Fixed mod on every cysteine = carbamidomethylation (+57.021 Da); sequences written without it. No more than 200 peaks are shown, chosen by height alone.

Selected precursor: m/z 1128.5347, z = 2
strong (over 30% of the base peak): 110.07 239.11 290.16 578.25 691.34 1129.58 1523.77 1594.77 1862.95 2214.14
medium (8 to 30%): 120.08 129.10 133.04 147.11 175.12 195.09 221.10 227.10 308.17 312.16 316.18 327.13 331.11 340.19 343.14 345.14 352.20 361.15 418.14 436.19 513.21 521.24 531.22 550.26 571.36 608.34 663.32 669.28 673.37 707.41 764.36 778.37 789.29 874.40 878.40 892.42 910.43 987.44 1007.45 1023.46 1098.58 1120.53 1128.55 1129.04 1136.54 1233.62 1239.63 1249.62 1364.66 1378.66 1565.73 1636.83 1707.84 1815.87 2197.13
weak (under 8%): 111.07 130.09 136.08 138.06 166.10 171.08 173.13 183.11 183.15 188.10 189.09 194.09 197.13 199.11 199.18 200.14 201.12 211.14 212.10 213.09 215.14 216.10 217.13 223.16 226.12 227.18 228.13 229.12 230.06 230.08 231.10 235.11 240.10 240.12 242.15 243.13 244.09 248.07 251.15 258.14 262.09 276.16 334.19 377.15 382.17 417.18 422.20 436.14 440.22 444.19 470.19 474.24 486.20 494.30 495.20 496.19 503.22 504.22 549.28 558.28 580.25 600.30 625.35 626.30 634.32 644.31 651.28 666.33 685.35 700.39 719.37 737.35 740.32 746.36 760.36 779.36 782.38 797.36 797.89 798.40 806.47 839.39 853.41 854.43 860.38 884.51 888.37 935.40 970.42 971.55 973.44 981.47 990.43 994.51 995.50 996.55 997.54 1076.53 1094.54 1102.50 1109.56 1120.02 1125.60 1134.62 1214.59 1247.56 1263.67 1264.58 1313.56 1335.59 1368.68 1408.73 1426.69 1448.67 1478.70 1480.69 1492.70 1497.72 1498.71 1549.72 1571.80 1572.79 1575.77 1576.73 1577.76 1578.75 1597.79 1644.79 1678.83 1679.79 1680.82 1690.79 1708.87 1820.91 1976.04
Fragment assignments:
H immonium 110.07
H immonium isotope 111.07
y(1)-H2O 129.10
y(1)-NH3 130.09
C(cam) immonium 133.04
y(1) 147.11
a(2) 183.11
y(2)-H2O 258.14
y(2) 276.16
b(3) 312.16
int. ENT-H2O 327.13
int. ENT 345.14
b(9)-H2O^2 503.22
a(5) 550.26
b(5) 578.25
b(6) 691.34
y(6)-H2O 746.36
b(7)-H2O 760.36
y(6) 764.36
b(7) 778.37
b(8)-H2O 874.40
y(7) 878.40
b(8) 892.42
y(8)-NH3 990.43
y(8) 1007.45
b(9) 1023.46
precursor-NH3^2 1120.02
y(9) 1120.53
b(10) 1136.54
y(10) 1233.62
b(11) 1249.62
y(11) 1364.66
b(12) 1378.66
y(12) 1478.70
b(13) 1492.70
y(13) 1565.73
b(14)-H2O 1575.77
b(14)-NH3 1576.73
y(14) 1678.83
b(15)-NH3 1690.79
y(15) 1815.87
First choice: (-17.03)-QVTEHLSNMLIENTNLCEK (confidence 99%)
Chemical formula: C94H154N26O34S2 | Mass error: -0.6 ppm | Backbone bonds with an ion: 13 of 18 | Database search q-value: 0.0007

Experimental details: The study's record names Spodoptera frugiperda and Trichoplusia ni. Experimental condition: strain: Sf21; material: cells; extract: tryptic peptides, high pH reversed-phase prefractionated; method: MaxQuant Andromeda peak list, HCD FTMS. The digestion used trypsin. Multiply charged fragments may be listed at their singly charged m/z, since the data were charge-deconvoluted.